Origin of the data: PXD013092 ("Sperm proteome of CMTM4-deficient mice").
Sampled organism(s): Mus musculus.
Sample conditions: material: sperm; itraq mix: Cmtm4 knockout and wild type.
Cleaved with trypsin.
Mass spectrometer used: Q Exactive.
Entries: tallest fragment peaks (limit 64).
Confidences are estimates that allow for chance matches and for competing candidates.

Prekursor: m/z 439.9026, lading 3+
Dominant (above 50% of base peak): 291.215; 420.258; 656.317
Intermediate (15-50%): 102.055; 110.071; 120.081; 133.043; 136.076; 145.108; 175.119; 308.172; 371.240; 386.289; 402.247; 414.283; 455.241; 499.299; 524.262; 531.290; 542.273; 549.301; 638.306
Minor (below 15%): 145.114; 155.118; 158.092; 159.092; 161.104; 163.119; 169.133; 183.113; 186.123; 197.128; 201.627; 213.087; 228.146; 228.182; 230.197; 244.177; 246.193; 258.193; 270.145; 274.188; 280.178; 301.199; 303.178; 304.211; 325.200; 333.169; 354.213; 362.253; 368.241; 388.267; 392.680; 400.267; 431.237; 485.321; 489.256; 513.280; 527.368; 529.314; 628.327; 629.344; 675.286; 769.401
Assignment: [iTRAQ4plex]-YFSNIEEK[iTRAQ4plex]
ID confidence: secure
Modifications: an iTRAQ 4-plex tag on the N-terminus and an iTRAQ 4-plex tag on K8
Formula: C55[13C]6H92N12[15N]2O18
Error: +0.3 ppm
Explained intensity: 60%
Taxon: Mus musculus
Precursor neutral mass: 1316.686 Da
Residues whose order the peaks leave open: none
Peaks accounted for: 291.22 (y1+) | 656.32 (b4+) | 420.26 (y2+) | 531.29 (y3-H2O+) | 402.25 (y2-H2O+) | 145.11 (intact tag) | 308.17 (b1+) | 524.26 (b3-H2O+) | 549.30 (y3+) | 120.08 (immonium F) | 638.31 (b4-H2O+) | 136.08 (immonium Y) | 102.06 (immonium E) | 542.27 (b3+) | 455.24 (b2+) | 280.18 (a1+) | 769.40 (b5+) | 274.19 (y1-NH3+) | 201.63 (y2-H2O++)